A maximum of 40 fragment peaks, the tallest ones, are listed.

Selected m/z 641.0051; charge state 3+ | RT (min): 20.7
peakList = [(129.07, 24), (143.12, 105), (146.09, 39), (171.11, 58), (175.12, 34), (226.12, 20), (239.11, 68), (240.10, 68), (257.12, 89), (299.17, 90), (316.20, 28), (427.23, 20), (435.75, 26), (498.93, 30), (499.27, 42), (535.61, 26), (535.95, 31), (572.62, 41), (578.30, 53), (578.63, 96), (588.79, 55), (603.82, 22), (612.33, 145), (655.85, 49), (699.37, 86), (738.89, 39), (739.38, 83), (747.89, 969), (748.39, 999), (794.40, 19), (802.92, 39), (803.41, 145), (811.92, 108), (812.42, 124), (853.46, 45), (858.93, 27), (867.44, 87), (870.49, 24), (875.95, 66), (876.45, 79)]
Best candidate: AVQQPSSPQQPVAGSQRR (good)
Molecular formula: C79H133N29O27; Calculated mass: 1919.9926 Da; Error: +0.5 ppm; Share of listed intensity explained: 85%; Bonds covered: 8 of 17; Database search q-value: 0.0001; Protein: Mitogen-activated protein kinase kinase kinase 1 (Map3k1, P53349); Position in protein: 512-529; Organism: Mus musculus; Neutral mass: 1919.993 Da; Residues the ladder does not order: A1-V2, P8-Q10, P11-R17
Identified fragments:
- 129.07: internal AG
- 143.12: a2
- 171.11: b2
- 175.12: y1
- 226.12: internal QP
- 257.12: internal QQ
- 299.17: b3
- 427.23: b4
- 435.75: y8++
- 603.82: y11-NH3++
- 612.33: y11++
- 655.85: y12++
- 699.37: y13++
- 738.89: y14-H2O++
- 739.38: y14-NH3++
- 747.89: y14++
- 748.39: y14++ isotope
- 802.92: y15-H2O++
- 803.41: y15-NH3++
- 811.92: y15++
- 812.42: y15++ isotope
- 853.46: y8-NH3
- 867.44: y16-NH3++
- 870.49: y8
- 875.95: y16++
- 876.45: y16++ isotope

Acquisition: Origin (species): Mus musculus. Experimental condition: material: keratinocytes; genotype: Cre-inducible TurboID-MAP3K1 transgenic. Digestion protease: trypsin. Spectra were acquired by HCD fragmentation; the instrument was Orbitrap Eclipse.